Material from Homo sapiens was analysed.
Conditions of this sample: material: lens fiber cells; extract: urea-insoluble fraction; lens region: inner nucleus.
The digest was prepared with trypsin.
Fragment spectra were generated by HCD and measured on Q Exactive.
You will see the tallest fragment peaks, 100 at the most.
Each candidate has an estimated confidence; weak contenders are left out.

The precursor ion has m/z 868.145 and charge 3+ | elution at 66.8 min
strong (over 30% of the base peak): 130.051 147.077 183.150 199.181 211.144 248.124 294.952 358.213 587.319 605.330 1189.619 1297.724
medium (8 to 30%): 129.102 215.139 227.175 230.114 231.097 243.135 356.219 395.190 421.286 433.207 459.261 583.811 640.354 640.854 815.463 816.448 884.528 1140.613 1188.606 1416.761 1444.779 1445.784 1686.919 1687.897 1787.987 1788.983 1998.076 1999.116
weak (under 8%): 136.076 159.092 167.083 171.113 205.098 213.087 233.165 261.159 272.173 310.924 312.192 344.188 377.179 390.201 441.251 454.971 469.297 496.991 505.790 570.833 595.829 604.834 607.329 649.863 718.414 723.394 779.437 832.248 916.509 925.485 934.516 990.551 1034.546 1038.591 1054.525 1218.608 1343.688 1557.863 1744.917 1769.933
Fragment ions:
| m/z | ion |
|---|---|
| 130.05 | y1-NH3 |
| 147.08 | y1 |
| 183.15 | PI-CO internal |
| 199.18 | a2 |
| 211.14 | PI internal |
| 215.14 | LT internal |
| 227.18 | b2 |
| 230.11 | y2-H2O |
| 231.10 | y2-NH3 |
| 233.17 | FI-CO internal |
| 243.14 | IE internal |
| 248.12 | y2 |
| 261.16 | FI internal |
| 312.19 | TPI internal |
| 356.22 | b3 |
| 358.21 | PLF internal |
| 377.18 | y3-H2O |
| 390.20 | FIE internal |
| 395.19 | y3 |
| 459.26 | PLFT internal |
| 469.30 | b4 |
| 587.32 | y5-H2O |
| 604.83 | b11-H2O++ |
| 605.33 | y5 |
| 640.35 | b12-H2O++ |
| 640.85 | b12-NH3++ |
| 718.41 | y6 |
| 779.44 | b14++ |
| 815.46 | y7 |
| 916.51 | y8 |
| 990.55 | b18-H2O++ |
| 1038.59 | b9 |
| 1140.61 | y10-H2O |
| 1188.61 | y21++ |
| 1297.72 | b12 |
| 1444.78 | b13 |
| 1445.78 | y13-H2O |
| 1557.86 | b14 |
| 1686.92 | b15 |
| 1769.93 | b16-H2O |
| 1787.99 | b16 |
| 1788.98 | b16 13C |
| 1998.08 | b18 |
First choice: IIEIEGNRLTSAFIETPIPLFTQ (99%)
Mods: none
Chemical formula: C120H192N28O36
Calculated monoisotopic mass: 2601.4054 Da
Explained intensity: 74%
Cleavages seen: 14 of 22
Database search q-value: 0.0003
Neutral mass: 2601.413 Da
Order not shown by the fragments: E5-L9, T10-A12, P19-L20